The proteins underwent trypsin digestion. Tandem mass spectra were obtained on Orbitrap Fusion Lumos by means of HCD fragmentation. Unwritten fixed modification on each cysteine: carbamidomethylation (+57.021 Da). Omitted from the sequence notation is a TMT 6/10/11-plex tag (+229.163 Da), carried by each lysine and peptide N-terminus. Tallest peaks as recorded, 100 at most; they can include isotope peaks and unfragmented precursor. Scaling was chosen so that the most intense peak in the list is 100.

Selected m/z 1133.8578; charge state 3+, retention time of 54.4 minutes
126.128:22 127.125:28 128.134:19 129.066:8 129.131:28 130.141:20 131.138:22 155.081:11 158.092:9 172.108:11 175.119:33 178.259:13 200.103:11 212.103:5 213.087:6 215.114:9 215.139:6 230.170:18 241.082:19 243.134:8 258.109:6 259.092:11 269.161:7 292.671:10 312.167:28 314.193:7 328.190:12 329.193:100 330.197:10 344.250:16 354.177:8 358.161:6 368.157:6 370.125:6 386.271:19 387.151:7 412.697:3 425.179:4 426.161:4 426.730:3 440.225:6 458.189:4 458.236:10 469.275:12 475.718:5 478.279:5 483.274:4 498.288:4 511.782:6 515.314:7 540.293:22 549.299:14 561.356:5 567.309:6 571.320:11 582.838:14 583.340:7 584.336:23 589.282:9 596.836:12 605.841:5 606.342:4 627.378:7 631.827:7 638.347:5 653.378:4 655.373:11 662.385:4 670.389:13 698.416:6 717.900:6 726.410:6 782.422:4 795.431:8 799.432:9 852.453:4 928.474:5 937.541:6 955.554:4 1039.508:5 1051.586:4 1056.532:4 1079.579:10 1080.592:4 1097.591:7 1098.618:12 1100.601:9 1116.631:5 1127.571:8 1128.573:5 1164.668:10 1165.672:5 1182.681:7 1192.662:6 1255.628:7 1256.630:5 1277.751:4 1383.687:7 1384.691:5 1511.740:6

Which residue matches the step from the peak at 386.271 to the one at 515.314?
The distance between the peaks is 129.043, which fits the residue mass of glutamate (E), 129.043.

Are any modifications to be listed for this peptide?
Yes, the peptide has phosphorylation on S3 and phosphorylation on S6.

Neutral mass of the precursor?
A neutral mass of 3398.552 Da follows from (m/z − 1.00728) × 3.

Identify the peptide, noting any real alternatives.
1. RES[+79.9663]AAS[+79.9663]GLGGLLEEEGAGAGAAQEEVLEPGR, confident

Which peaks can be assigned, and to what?
- reporter, 126.13
- reporter, 127.13
- reporter, 128.13
- internal GA, 129.07
- reporter, 129.13
- reporter, 130.14
- reporter, 131.14
- internal PG, 155.08
- y1-NH3, 158.09
- internal AQ-CO, 172.11
- y1, 175.12
- internal AQ, 200.10
- y2-NH3, 215.11
- internal LE-CO, 215.14
- tag ion, 230.17
- internal EE-H2O, 241.08
- internal LE, 243.13
- internal QE, 258.11
- internal EE, 259.09
- b3-H3PO4++, 292.67
- y3-NH3, 312.17
- b4-H3PO4++, 328.19
- y3, 329.19
- y3 isotope, 330.20
- internal EEV, 358.16
- b1, 386.27
- internal QEE, 387.15
- b5++, 412.70
- y4-H2O, 440.23
- internal AQEE, 458.19
- y4, 458.24
- b7-H3PO4++, 475.72
- b2-NH3, 498.29
- b2, 515.31
- y5, 571.32
- b3-H3PO4, 584.34
- b10-H3PO4++, 589.28
- b4-H3PO4, 655.37
- y6, 670.39
- b5-H3PO4, 726.41
- y7, 799.43
- y8, 928.47
- y9-NH3, 1039.51
- y9, 1056.53
- y10, 1127.57
- y10 isotope, 1128.57
- y12, 1255.63
- y12 isotope, 1256.63
- y14, 1383.69
- y14 isotope, 1384.69
- y16, 1511.74

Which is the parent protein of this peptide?
182 kDa tankyrase-1-binding protein (TNKS1BP1, Q9C0C2), residues 1471 to 1501.

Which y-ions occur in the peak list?
y1, y3, y4, y5, y6, y7, y8, y9, y10, y12, y14 and y16.

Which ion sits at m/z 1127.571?
The m/z 1127.571 peak is y10, meaning the last 10 residues (AQEEVLEPGR), charge 1+.

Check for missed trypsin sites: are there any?
1: after R1.